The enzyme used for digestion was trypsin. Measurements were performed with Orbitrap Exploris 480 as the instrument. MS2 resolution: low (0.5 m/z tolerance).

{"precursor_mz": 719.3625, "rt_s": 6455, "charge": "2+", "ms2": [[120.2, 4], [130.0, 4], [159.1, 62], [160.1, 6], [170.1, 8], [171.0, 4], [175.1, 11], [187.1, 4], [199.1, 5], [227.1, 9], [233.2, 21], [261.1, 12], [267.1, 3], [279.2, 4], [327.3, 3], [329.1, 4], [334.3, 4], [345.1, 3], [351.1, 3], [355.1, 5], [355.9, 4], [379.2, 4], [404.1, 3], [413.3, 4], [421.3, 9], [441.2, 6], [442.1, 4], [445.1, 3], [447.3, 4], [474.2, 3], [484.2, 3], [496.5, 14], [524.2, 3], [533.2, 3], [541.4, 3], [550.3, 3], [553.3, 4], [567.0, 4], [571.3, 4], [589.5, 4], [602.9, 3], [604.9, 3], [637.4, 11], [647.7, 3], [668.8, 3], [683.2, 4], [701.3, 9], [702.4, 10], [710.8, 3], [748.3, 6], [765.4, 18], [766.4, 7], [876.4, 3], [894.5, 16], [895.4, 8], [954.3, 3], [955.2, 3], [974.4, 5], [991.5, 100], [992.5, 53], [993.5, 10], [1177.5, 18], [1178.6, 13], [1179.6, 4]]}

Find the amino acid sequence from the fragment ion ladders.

The 2+ precursor at m/z 719.3625 corresponds to a neutral mass of 1436.710 Da.

The y series goes from the C-terminus, and its starting value is water plus a proton (19.018):
y1 175.1: +156.1 = R
y3 421.3: +246.2 = a gap consistent with D + M, or F + V, or M(+15.99) + V
y4 550.3: +129.0 = E
y5 637.4: +87.1 = S
y6 765.4: +128.0 = K/Q
y7 894.5: +129.1 = E
y8 991.5: +97.0 = P
y9 1177.5: +186.0 = W
Subtracting the last y ion from MH+: 260.2 = a gap consistent with E + M, or F + L/I, or L/I + M(+15.99), or P + Y

b ladder from the N-terminus, baseline proton = 1.007:
b2 261.1: +260.1 = a gap consistent with E + M, or F + L/I, or L/I + M(+15.99), or P + Y
b3 447.3: +186.2 = W

What the steps support is <gap 260.1>WPE(K/Q)SE<gap 246.2>R; they leave the rest open.

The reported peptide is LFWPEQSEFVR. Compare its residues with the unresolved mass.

LF accounts for the 260.1 gap (calc. 260.152).
FV accounts for the 246.2 gap (calc. 246.137).
Whole peptide: calculated 1436.709 Da, measured 1436.710.

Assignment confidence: 99%
Annotation: 175.1 = y1 +R; 421.3 = y3 +FV; 550.3 = y4 +E; 637.4 = y5 +S; 765.4 = y6 +Q; 894.5 = y7 +E; 991.5 = y8 +P; 496.5 = y8++; 1177.5 = y9 +W; 261.1 = b2 +LF; 447.3 = b3 +W; 404.1 = y3-NH3; 533.2 = y4-NH3; 748.3 = y6-NH3; 876.4 = y7-H2O; 974.4 = y8-NH3; 233.2 = a2; 120.2 = imm(F); 159.1 = imm(W); 766.4 = y6 13C; 895.4 = y7 13C; 992.5 = y8 13C; 1178.6 = y9 13C